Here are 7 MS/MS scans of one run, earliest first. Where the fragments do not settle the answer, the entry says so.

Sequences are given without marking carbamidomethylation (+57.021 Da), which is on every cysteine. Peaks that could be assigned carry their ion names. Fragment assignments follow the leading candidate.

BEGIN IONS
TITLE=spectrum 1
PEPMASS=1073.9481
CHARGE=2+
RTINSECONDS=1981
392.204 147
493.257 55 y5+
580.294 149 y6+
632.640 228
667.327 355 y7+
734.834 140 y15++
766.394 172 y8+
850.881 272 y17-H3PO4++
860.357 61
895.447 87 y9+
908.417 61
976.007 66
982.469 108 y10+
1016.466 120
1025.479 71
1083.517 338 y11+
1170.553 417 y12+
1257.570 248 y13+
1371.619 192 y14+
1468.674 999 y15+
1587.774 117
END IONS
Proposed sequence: SFNYS[+79.9663]PNSSTSEVSSTSASK
Reliability: 0.90
Other possibilities: S[+79.9663]FNYSPNSSTSEVSSTSASK (prob. 0.05)

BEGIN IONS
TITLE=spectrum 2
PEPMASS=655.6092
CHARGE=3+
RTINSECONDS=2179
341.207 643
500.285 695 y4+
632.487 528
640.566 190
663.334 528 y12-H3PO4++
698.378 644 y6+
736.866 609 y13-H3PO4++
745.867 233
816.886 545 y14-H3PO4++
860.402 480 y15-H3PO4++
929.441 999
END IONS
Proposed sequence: M[+15.9949]SCFSRPSMS[+79.9663]PTPLDR
Reliability: 0.55
Other possibilities: M[+15.9949]SCFSRPS[+79.9663]MSPTPLDR (prob. 0.15); M[+15.9949]SCFS[+79.9663]RPSMSPTPLDR (prob. 0.15)

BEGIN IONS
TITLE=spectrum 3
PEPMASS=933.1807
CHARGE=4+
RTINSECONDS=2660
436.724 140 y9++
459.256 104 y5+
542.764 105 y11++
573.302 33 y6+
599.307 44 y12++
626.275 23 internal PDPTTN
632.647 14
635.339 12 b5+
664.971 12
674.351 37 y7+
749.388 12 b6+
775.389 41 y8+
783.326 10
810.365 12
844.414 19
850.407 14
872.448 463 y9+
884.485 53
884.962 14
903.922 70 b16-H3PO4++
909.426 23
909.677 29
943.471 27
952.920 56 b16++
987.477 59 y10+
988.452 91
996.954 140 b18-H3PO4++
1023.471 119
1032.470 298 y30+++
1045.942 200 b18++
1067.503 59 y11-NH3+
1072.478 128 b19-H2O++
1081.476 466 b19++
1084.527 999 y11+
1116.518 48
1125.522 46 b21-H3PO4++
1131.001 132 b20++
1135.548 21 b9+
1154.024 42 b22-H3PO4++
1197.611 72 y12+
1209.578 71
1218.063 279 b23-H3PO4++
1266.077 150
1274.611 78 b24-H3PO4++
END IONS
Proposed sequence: KYTLENKEEGS[+79.9663]LSDTEADAVSGQLPDPTTNPSAGK
Reliability: 0.45
Other possibilities: KYTLENKEEGSLS[+79.9663]DTEADAVSGQLPDPTTNPSAGK (prob. 0.45); KYTLENKEEGSLSDT[+79.9663]EADAVSGQLPDPTTNPSAGK (prob. 0.10)

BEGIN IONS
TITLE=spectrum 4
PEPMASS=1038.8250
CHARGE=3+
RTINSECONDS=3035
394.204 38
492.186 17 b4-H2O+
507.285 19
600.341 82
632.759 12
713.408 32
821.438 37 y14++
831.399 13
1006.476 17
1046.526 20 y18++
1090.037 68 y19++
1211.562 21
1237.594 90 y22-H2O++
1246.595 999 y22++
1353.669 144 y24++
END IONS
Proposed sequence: S[+79.9663]LQTLPTDSSTFDTDTFCPPRPKPVAR
Reliability: 0.60

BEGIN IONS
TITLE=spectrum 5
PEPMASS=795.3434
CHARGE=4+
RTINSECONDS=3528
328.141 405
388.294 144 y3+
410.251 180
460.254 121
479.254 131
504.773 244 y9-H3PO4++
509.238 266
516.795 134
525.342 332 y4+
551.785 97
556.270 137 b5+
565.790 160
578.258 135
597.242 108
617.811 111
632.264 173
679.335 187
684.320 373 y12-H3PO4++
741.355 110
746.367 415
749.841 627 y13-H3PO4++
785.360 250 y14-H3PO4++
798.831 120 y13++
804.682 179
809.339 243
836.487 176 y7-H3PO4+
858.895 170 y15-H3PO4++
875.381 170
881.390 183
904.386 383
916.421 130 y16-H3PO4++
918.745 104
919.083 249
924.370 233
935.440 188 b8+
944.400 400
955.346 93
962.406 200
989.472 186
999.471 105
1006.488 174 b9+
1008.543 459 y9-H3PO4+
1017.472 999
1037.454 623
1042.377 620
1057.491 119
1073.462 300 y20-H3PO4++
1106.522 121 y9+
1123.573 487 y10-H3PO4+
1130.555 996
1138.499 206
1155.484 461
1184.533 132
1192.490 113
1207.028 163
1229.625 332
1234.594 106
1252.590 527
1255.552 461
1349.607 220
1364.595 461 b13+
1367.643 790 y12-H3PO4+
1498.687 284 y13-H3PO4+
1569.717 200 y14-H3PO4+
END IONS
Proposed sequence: [+42.0106]-ADVLDLHEAGGEDFAMDEDGDES[+79.9663]IHKLK
Reliability: 0.90

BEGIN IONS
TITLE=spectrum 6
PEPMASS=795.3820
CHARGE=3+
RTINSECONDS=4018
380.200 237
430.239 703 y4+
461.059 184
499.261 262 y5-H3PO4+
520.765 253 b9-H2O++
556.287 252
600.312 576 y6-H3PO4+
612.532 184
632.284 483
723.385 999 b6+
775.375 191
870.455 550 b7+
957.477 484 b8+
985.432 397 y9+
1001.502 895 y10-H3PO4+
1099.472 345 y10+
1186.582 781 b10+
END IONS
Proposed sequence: HFLPLDFSTQVNSSLTS[+79.9663]PTGR
Reliability: 0.90

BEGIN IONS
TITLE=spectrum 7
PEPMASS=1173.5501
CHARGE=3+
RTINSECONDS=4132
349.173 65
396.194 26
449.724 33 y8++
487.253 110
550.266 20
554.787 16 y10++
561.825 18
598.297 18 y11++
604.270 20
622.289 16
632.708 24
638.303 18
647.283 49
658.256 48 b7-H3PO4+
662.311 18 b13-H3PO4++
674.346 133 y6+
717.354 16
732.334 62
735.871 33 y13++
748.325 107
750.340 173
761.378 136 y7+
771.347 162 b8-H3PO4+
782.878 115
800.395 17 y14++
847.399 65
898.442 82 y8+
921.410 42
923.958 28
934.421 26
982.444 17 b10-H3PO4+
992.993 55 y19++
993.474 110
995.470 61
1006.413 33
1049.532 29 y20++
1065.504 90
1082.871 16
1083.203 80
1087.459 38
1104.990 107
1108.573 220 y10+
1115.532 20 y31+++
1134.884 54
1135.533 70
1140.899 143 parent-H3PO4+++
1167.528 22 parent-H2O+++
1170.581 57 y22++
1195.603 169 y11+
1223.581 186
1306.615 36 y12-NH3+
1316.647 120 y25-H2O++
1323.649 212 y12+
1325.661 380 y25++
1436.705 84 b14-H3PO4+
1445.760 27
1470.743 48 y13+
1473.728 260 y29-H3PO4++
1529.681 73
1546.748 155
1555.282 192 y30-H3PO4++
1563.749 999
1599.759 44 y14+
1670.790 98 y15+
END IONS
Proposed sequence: SSHYGGS[+79.9663]LPNVNQIGSGLAEFQSPLHSPLDSSR
Reliability: 0.70
Other possibilities: S[+79.9663]SHYGGSLPNVNQIGSGLAEFQSPLHSPLDSSR (prob. 0.15); SS[+79.9663]HYGGSLPNVNQIGSGLAEFQSPLHSPLDSSR (prob. 0.15)

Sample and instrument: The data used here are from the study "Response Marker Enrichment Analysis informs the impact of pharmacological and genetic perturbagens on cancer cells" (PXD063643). Sample origin: Homo sapiens. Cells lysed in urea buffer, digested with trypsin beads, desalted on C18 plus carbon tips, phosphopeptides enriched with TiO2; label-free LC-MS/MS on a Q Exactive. Conditions of this sample: strain: HL-60; material: acute myeloid leukaemia cell line cells; health: acute myeloid leukaemia; extract: phosphopeptide enrichment (TiO2). The sample was digested using trypsin. MS instrument: Q Exactive.